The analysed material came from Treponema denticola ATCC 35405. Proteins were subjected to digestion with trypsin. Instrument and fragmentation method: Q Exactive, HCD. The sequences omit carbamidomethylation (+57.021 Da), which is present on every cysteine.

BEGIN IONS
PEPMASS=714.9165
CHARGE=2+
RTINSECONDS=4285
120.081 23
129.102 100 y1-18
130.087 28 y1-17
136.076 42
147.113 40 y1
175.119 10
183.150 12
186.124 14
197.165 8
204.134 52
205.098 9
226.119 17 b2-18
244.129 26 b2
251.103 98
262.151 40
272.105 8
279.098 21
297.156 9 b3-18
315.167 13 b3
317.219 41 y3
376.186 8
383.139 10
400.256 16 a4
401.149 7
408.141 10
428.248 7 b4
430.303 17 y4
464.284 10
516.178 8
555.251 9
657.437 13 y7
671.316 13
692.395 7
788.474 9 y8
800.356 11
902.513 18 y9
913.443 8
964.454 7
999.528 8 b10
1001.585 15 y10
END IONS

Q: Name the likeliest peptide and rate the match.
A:
1. KDAIVNMGGLIGIK (high)